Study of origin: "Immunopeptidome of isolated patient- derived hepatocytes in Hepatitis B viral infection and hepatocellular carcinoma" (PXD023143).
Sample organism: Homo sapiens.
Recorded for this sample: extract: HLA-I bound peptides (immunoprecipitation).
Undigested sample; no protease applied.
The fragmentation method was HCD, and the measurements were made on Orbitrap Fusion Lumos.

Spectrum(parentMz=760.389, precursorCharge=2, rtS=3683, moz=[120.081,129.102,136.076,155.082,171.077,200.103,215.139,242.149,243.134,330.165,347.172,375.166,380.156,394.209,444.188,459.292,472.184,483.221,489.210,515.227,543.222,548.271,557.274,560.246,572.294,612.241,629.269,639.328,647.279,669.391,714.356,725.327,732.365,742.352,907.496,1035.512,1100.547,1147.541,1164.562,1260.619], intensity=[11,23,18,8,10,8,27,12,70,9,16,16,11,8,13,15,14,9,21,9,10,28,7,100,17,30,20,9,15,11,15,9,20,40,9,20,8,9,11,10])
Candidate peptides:
* LELEM[Oxidation]NSDLKAQL, probability 90%
Modifications: oxidation on M5
Chemical formula: C64H110N16O24S
Calculated monoisotopic mass: 1518.7600 Da
Organism: Homo sapiens
Neutral mass: 1518.763 Da
Annotated peaks: 215.139 -> a2 | 242.149 -> y2-H2O | 243.134 -> b2 | 459.292 -> y4 | 639.328 -> y11(2+) | 669.391 -> y6-H2O | 1035.512 -> y9 | 1147.541 -> y10-NH3 | 1164.562 -> y10 | 1260.619 -> b11